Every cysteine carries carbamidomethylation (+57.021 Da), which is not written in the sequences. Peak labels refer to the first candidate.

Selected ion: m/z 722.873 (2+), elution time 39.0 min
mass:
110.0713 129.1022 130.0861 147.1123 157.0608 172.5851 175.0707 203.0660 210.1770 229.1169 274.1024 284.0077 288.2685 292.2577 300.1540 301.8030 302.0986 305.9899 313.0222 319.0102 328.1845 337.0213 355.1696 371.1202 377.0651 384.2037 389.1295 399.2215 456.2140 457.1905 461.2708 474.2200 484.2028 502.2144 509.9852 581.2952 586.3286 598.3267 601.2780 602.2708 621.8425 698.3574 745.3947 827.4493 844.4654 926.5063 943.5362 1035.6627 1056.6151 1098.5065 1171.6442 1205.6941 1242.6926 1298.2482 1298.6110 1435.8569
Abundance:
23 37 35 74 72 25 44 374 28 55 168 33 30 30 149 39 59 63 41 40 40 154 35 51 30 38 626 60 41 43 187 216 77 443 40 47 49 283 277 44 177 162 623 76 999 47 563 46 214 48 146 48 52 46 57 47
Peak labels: y1 (147.1123) | y4 (461.2708) | y5 (598.3267) | y6 (745.3947) | y7 (844.4654) | y8 (943.5362) | y9 (1056.6151) | y10 (1171.6442) | y10²⁺ (586.3286) | y11 (1242.6926) | y11²⁺ (621.8425) | b2 (203.0660) | b3 (274.1024) | b4 (389.1295) | b5 (502.2144) | b6 (601.2780) | b10 (1098.5065) | y1-H2O (129.1022) | y1-NH3 (130.0861) | y5-NH3 (581.2952) | y7-NH3 (827.4493) | y8-NH3 (926.5063) | b4-H2O (371.1202) | b5-H2O (484.2028) | a2 (175.0707) | a5 (474.2200) | internal DL (229.1169) | internal ADL (300.1540) | internal DAD (302.0986) | internal DLV (328.1845) | internal VFH (384.2037) | internal ADLV (399.2215) | imm(H) (110.0713)
Best match: SDADLVVFHNSLK
Estimated probability: 0.99
Competing matches: none close
Mods: none
Elemental formula: C64H101N17O21
Bond coverage: 10 of 12
Taxon: Homo sapiens
Order taken from the database: S1-D2, S11-L12

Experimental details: The sample was obtained from Homo sapiens. Spectra were acquired by HCD fragmentation.